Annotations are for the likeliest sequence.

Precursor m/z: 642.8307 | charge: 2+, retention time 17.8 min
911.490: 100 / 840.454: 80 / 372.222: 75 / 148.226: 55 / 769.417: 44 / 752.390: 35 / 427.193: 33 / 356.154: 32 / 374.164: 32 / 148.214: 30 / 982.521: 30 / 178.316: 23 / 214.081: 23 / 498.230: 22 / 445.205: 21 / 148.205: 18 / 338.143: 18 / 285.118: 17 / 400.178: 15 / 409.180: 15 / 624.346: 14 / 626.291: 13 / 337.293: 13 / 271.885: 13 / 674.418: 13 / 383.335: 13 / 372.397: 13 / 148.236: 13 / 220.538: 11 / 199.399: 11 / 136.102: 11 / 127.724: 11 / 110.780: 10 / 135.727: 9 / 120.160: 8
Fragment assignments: b3-H2O = 214.081, b4-H2O = 285.118, b5-H2O = 356.154, y4 = 372.222, b5 = 374.164, b6-H2O = 427.193, b6 = 445.205, b7-H2O = 498.230, b8-H2O = 626.291, y8-NH3 = 752.390, y8 = 769.417, y9 = 840.454, y10 = 911.490, y11 = 982.521
Likeliest peptide: SGSAAAAQPATPGAK
ID confidence: strong
Mods: none
Monoisotopic mass: 1283.6470 Da
Precursor mass error: -0.1 ppm
Matched intensity: 62%
Backbone bonds with an ion: 5 of 14
Taxon: Rhodotorula toruloides
Order not shown by the fragments: S1-A4, Q8-T11, P12-K15

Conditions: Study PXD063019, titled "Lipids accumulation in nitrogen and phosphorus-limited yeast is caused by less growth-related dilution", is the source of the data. The study covers Yarrowia lipolytica and Rhodotorula toruloides. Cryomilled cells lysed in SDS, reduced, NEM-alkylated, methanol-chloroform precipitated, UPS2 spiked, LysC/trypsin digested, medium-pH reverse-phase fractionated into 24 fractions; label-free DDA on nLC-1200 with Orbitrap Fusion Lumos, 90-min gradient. Experimental condition: strain: IFO0880; material: cells; method: label-free data-dependent acquisition, Orbitrap Fusion Lumos. Peptides were produced with trypsin as the protease. These are HCD spectra.